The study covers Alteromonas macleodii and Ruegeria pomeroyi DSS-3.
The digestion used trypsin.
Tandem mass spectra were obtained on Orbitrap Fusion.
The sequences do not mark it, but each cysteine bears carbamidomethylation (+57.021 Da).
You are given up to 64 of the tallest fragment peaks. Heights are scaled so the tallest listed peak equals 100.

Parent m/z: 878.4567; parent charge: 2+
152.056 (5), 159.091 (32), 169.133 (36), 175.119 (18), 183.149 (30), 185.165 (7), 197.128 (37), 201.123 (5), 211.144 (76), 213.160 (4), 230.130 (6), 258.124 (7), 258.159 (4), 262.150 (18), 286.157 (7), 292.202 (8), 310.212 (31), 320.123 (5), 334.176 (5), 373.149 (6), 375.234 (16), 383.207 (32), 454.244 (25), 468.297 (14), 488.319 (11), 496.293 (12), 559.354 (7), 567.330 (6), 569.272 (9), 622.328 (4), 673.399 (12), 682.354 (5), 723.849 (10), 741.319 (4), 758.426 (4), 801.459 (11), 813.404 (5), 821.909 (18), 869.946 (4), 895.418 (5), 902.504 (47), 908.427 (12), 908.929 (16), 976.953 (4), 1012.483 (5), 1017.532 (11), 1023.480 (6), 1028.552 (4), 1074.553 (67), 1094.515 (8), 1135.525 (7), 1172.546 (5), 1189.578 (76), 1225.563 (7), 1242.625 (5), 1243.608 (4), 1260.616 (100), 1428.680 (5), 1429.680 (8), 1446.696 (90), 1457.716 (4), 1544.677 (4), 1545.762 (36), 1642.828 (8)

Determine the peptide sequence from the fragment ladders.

Precursor neutral mass is 1754.899 Da (m/z 878.4567, charge state 2+).

y fragments, read from the C-terminus, starting with one water and one proton (19.018):
y1 175.119: +156.101 = R
y2 262.150: +87.031 = S
y3 375.234: +113.084 = L/I
y4 488.319: +113.085 = L/I
y5 559.354: +71.035 = A
y6 673.399: +114.045 = N
y7 801.459: +128.060 = Q
y8 902.504: +101.045 = T
y9 1017.532: +115.028 = D
y10 1074.553: +57.021 = G
y11 1189.578: +115.025 = D
y12 1260.616: +71.038 = A
y13 1446.696: +186.080 = W
y14 1545.762: +99.066 = V
y15 1642.828: +97.066 = P
Interval from the last y ion to the full peptide (MH+): 113.08 = L/I

b ladder as read from the N-terminus, with a proton (1.007) as the base:
b2 211.144: +210.137 = a gap that may be L/I + P (this step gives no order)
b3 310.212: +99.068 = V
b4 496.293: +186.081 = W
b5 567.330: +71.037 = A
b6 682.354: +115.024 = D

The match is the peptide IPVWADGDTQNALLSR. Its calculated mass is 1754.895 Da. These steps cannot tell L from I.

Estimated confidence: 0.99
Marked peaks:
159.09,imm. W
169.13,int(PV-CO)
175.12,y1
183.15,a2
197.13,int(PV)
201.12,int(LS)
211.14,b2
230.13,int(WA-CO)
258.12,int(WA)
262.15,y2
292.20,b3-H2O
310.21,b3
373.15,int(WAD)
375.23,y3
383.21,int(PVW)
454.24,int(PVWA)
468.30,a4
488.32,y4
496.29,b4
559.35,y5
567.33,b5
569.27,int(PVWAD)
673.40,y6
682.35,b6
723.85,y13++
801.46,y7
813.40,y15-NH3++
821.91,y15++
869.95,prec-NH3++
902.50,y8
1017.53,y9
1074.55,y10
1172.55,y11-NH3
1189.58,y11
1260.62,y12
1428.68,y13-H2O
1429.68,y13-NH3
1446.70,y13
1545.76,y14
1642.83,y15